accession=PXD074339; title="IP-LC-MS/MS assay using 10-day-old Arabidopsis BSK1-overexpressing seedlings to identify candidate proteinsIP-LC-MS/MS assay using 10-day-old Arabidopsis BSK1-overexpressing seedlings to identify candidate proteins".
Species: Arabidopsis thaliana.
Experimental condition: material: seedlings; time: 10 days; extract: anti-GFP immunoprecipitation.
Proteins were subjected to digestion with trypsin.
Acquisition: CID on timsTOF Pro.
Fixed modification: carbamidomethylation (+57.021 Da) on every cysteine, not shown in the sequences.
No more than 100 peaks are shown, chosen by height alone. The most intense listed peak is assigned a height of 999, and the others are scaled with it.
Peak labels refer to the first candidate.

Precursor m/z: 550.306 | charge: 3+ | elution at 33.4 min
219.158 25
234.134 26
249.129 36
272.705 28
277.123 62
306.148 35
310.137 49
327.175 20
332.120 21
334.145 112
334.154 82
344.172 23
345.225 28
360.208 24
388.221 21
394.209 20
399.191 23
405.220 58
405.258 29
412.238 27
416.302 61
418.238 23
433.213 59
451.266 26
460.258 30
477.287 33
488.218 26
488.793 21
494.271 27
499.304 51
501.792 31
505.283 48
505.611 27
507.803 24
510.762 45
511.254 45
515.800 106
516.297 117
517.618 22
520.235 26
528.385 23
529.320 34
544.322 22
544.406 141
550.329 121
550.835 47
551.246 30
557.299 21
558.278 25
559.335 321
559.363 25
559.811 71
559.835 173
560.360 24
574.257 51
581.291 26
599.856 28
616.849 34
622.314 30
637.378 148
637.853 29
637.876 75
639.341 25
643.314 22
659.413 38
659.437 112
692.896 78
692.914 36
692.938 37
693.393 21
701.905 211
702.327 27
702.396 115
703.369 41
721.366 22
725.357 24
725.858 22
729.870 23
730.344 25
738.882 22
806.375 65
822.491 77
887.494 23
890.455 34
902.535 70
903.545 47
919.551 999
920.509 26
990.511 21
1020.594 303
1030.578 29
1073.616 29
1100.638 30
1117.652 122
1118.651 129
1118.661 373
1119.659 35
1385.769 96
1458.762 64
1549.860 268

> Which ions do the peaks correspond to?
416.302 [y3], 544.406 [y4], 272.705 [y4²⁺], 659.413 [y5], 822.491 [y6], 919.551 [y7], 1020.594 [y8], 1117.652 [y9], 559.335 [y9²⁺], 637.378 [y11²⁺], 701.905 [y12²⁺], 1549.860 [y13], 433.213 [b4], 990.511 [b9], 902.535 [y7-NH3], 451.266 [y7-H2O²⁺], 501.792 [y8-H2O²⁺], 1100.638 [y9-NH3], 599.856 [y10-H2O²⁺], 1385.769 [y12-NH3], 692.896 [y12-H2O²⁺], 405.220 [a4], 544.322 [precursor-H2O³⁺], 334.145 [internal-FEG], 574.257 [internal-PTPYD], 559.835 [y9²⁺ 13C], 637.876 [y11²⁺ 13C], 693.393 [y12-H2O²⁺ 13C], 903.545 [y7-NH3 13C], 1118.651 [y9 13C], 1119.659 [y9 13C2]

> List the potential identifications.
VFEGVPTPYDKIKR (99%)

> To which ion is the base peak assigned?
m/z 919.551, ion y7, the last 7 residues (PYDKIKR), charge 1+.

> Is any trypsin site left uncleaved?
The chain stayed uncut after K11 and K13, which makes 2.